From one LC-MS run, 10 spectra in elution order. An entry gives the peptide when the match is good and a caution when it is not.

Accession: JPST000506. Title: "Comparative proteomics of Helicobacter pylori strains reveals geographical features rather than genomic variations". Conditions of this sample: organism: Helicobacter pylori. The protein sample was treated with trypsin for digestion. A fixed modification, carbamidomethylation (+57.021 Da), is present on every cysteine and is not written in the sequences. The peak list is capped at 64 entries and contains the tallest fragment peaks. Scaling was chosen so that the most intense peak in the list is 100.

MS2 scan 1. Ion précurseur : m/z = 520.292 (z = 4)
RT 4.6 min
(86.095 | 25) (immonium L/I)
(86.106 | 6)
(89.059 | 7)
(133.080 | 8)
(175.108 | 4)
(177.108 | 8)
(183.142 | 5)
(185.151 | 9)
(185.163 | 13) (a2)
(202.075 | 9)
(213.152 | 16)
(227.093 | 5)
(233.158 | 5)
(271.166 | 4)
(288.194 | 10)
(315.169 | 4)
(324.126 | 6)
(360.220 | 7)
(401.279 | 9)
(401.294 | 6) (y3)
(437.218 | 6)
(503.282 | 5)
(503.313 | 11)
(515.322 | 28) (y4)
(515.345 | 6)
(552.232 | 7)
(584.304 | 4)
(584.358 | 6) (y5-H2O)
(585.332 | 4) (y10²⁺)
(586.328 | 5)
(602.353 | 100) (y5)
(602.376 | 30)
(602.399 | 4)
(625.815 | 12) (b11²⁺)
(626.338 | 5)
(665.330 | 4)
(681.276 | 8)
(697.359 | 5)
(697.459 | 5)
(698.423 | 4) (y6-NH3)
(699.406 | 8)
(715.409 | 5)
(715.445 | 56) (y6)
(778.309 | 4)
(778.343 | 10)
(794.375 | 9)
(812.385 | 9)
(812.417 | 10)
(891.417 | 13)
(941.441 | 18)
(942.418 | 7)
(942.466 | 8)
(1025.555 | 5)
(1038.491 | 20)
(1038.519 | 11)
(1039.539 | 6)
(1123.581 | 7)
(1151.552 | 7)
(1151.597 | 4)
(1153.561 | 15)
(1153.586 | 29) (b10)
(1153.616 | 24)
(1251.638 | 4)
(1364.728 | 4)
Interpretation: IVFLGEHLDEPIISNLIR, good
Modifications: none
Chemical formula: C96H156N24O27
Monoisotopic mass: 2077.1572 Da
Residues whose order the peaks leave open: I1-L8, D9-E10, L16-R18

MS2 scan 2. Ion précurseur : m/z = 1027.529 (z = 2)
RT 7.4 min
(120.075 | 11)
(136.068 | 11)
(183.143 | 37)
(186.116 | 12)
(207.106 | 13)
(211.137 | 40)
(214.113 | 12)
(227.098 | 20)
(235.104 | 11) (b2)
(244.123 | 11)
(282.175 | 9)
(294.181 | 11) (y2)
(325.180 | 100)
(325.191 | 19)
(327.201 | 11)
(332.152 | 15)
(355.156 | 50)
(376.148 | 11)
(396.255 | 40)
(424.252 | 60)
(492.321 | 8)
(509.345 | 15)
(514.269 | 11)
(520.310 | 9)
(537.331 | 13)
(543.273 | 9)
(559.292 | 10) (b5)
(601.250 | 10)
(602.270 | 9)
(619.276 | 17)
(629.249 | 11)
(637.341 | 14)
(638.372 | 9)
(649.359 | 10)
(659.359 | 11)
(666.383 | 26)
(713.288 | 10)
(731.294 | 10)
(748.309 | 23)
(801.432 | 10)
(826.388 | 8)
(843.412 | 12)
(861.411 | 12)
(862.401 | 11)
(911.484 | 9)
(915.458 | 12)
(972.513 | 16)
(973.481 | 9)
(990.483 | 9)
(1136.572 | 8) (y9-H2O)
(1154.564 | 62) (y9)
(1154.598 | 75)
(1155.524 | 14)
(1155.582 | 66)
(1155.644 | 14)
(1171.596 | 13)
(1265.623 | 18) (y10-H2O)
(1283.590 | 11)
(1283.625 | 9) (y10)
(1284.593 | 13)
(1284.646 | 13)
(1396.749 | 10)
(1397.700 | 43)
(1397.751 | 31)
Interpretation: AYPLNVLEPEQYTELFK, good
Modifications: none
Chemical formula: C97H144N20O29
Monoisotopic mass: 2053.0408 Da
Residues whose order the peaks leave open: A1-Y2, P3-N5, V6-L7, P9-L15, F16-K17

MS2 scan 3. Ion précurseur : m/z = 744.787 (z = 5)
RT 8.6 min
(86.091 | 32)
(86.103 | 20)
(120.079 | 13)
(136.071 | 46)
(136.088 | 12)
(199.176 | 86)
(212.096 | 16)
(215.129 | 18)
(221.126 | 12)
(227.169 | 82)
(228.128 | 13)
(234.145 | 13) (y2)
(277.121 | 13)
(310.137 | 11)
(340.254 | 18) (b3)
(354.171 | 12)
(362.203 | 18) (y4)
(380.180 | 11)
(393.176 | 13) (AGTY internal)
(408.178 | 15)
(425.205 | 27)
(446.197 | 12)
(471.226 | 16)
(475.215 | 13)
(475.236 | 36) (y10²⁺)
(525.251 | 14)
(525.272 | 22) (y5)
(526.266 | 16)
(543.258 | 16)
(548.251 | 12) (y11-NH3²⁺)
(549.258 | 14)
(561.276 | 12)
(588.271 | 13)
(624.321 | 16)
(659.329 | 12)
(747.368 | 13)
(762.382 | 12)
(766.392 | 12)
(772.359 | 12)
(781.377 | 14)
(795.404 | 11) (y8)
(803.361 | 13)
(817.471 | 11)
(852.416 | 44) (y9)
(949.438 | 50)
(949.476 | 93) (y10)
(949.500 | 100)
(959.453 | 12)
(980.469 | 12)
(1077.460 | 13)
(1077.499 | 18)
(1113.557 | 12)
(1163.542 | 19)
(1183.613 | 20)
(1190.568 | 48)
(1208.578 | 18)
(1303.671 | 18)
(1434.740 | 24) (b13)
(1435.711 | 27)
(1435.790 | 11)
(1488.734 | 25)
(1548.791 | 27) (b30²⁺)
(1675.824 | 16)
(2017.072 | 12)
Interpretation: LILPSMIEHNQGTIINLGSIAGTYAYPGGNVYGASK, good
Modifications: none
Chemical formula: C167H263N43O51S
Monoisotopic mass: 3718.9029 Da
Residues whose order the peaks leave open: P4-T13, I14-Y26, G29-N30, G33-A34, S35-K36

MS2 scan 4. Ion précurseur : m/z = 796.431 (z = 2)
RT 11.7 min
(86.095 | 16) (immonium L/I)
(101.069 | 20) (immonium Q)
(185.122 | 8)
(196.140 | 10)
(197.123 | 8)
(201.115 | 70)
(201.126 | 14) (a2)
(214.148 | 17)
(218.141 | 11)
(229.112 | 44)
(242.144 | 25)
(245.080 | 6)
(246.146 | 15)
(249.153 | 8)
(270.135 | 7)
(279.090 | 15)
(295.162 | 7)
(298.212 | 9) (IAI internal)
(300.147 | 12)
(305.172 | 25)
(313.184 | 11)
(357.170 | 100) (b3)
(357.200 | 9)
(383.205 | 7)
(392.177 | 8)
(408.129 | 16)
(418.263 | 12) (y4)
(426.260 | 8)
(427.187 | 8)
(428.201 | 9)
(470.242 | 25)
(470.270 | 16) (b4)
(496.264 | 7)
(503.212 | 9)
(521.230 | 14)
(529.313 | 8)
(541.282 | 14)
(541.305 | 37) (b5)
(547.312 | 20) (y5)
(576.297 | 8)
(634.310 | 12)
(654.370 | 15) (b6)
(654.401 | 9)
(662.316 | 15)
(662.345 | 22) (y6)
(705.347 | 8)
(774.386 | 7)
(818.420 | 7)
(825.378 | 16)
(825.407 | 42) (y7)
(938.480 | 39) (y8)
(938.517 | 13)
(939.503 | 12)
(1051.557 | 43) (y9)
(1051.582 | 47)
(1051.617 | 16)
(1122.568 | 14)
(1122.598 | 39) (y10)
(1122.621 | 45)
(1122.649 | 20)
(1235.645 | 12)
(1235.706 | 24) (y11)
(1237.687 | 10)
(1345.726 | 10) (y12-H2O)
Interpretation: DIQIAILYDELSAK, firm
Modifications: none
Chemical formula: C72H118N16O24
Monoisotopic mass: 1590.8505 Da
Residues whose order the peaks leave open: D1-Q3, L11-K14

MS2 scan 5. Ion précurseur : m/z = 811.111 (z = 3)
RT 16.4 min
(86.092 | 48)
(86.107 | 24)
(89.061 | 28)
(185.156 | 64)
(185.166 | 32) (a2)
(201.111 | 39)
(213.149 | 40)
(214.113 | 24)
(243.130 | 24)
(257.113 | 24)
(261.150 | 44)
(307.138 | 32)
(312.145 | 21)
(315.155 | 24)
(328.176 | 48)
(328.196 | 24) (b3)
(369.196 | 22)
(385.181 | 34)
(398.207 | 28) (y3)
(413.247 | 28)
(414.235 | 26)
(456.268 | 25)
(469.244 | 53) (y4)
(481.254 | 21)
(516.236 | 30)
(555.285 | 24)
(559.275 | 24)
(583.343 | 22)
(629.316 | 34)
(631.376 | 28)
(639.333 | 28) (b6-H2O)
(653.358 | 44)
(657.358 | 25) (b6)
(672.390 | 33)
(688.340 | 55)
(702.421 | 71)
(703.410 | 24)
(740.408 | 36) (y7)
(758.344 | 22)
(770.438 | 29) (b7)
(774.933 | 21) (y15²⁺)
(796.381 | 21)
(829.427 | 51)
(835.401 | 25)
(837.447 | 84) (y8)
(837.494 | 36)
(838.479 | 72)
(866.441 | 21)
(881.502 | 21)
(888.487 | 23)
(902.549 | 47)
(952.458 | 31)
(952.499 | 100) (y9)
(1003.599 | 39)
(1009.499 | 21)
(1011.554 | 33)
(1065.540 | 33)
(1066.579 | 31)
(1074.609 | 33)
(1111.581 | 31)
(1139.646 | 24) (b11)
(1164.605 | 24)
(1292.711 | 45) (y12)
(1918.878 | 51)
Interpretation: IVDLSEIIANAQVIDPSALAHNK, good
Modifications: none
Chemical formula: C107H179N29O35
Monoisotopic mass: 2430.3118 Da
Residues whose order the peaks leave open: I1-D3, L4-E6, A9-A11, Q12-I14, S17-L19, H21-K23

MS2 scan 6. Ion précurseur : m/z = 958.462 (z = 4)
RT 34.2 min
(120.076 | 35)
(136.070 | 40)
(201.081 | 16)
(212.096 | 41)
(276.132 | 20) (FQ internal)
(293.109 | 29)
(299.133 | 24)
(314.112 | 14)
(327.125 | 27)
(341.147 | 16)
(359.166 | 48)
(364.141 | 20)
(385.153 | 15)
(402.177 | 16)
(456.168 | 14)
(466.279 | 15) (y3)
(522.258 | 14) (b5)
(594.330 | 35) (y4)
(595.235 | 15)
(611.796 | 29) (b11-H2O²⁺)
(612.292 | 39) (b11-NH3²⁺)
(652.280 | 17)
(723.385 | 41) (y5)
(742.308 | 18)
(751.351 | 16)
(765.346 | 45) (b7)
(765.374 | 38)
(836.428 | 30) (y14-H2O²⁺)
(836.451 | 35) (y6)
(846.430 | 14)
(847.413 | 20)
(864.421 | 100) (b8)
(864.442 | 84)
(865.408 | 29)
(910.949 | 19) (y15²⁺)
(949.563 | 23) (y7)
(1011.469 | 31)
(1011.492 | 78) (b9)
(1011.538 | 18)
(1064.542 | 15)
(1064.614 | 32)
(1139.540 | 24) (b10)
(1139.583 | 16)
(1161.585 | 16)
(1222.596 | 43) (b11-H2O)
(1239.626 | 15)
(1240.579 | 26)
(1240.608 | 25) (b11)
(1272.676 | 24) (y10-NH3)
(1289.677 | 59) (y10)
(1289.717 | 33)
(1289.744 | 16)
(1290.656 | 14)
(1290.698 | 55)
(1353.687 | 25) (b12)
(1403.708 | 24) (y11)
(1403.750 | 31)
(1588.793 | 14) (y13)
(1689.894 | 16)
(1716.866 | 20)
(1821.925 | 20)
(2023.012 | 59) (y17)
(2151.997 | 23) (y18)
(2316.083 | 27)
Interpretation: IGVHDNEVFQTLYYEAMMTGQNPENLIEQYRK, firm
Modifications: none
Chemical formula: C169H256N44O54S2
Monoisotopic mass: 3829.8080 Da
Residues whose order the peaks leave open: I1-D5, N6-E7, A16-M17, M18-T19, G20-Q21, P23-N25, Y30-K32

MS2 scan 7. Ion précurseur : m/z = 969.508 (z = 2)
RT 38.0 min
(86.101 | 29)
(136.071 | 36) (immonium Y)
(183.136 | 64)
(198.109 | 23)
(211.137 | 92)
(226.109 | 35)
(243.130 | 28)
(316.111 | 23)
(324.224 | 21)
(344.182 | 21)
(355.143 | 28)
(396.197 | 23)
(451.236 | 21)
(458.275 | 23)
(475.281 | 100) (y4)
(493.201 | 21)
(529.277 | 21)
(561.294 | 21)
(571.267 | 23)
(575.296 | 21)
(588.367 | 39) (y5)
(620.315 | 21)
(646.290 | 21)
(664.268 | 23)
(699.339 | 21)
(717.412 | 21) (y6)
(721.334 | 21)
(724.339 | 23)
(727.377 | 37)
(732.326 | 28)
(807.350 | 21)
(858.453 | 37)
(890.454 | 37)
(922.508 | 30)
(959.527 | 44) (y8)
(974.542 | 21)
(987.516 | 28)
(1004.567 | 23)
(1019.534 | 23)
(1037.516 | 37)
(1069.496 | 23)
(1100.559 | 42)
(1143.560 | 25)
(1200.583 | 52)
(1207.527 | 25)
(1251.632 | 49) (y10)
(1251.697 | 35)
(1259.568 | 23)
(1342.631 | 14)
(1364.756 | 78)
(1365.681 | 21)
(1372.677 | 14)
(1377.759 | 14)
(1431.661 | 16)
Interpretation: EAYPILYEELEILQSK, good
Modifications: none
Chemical formula: C90H140N18O29
Monoisotopic mass: 1937.0034 Da
Residues whose order the peaks leave open: E1-L6, Y7-E8, E9-L10, L13-K16

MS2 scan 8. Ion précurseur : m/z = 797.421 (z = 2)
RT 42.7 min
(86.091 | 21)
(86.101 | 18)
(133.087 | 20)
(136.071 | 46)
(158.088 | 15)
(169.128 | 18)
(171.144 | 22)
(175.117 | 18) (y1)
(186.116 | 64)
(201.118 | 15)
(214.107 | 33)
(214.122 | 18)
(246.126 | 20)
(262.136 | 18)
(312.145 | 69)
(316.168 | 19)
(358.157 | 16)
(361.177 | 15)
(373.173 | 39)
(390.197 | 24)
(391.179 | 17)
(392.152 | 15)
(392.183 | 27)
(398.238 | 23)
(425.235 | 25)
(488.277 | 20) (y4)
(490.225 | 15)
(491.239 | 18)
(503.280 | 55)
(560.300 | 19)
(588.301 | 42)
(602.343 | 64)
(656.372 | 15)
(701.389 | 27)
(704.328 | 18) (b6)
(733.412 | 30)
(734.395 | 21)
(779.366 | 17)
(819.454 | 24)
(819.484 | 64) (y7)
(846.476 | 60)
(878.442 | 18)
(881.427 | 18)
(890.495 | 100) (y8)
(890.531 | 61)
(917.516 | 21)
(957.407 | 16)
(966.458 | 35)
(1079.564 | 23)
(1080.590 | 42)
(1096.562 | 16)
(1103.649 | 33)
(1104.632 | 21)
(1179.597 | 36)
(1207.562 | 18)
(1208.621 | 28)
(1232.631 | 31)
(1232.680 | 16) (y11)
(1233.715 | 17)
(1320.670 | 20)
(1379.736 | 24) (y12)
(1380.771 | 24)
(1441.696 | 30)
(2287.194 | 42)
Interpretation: DVFENVAFALEIAR, fair or NVFENVAFALEIAR isolated at M+1, speculative

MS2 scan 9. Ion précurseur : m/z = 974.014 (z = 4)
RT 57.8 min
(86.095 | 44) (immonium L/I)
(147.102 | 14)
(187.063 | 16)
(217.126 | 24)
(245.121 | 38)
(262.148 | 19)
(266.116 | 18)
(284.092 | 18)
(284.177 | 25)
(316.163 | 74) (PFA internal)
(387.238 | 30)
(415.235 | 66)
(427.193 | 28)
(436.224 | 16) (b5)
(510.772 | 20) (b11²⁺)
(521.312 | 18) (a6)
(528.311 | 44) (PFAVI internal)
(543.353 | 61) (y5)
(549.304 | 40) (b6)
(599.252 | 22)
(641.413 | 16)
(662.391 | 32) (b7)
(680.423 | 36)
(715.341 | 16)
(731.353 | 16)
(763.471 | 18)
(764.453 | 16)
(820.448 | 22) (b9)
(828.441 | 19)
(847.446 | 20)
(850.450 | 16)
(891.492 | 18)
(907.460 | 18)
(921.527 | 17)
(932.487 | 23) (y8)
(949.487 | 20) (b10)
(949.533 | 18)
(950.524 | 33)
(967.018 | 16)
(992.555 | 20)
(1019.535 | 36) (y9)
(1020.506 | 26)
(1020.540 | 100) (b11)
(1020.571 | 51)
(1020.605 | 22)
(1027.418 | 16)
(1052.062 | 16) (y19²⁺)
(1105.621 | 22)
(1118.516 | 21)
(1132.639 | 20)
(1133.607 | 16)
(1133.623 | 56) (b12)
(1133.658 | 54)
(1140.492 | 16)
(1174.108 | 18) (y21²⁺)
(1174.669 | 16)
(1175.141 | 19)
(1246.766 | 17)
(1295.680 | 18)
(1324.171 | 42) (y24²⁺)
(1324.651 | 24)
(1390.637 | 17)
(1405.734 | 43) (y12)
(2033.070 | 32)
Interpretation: GLGHAILTGEALIGNEPFAVILADDLCISHDHPSVLK, good
Modifications: only the fixed ones
Chemical formula: C174H278N46O53S
Monoisotopic mass: 3892.0193 Da
Residues whose order the peaks leave open: G1-A5, T8-G9, G14-E16, P17-F18, A19-D25, L26-I28, H30-H32, P33-K37

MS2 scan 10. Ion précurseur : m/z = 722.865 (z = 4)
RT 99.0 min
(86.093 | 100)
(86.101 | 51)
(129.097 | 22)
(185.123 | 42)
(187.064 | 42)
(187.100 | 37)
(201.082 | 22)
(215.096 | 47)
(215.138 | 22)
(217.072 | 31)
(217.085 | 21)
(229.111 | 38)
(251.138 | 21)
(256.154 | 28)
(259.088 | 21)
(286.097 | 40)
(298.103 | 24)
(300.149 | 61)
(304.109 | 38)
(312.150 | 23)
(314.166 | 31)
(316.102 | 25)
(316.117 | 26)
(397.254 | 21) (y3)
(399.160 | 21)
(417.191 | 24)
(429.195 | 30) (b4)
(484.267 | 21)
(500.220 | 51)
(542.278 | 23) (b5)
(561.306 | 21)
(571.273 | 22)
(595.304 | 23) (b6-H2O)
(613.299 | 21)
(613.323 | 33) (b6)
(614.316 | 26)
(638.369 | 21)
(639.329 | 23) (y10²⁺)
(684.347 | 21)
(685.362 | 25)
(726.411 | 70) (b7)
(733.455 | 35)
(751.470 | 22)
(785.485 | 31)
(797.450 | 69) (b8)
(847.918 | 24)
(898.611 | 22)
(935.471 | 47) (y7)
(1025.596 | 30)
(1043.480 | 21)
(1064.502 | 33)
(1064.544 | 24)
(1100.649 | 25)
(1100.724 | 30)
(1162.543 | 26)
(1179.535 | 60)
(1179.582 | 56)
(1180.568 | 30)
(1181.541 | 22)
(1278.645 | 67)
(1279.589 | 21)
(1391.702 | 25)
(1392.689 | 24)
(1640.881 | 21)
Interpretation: LGEEIALALDVASSELVDKNFNYHLK, good
Modifications: none
Chemical formula: C130H206N32O42
Monoisotopic mass: 2887.4967 Da
Residues whose order the peaks leave open: L1-E4, L9-L16, V17-K19, N20-Y23, H24-K26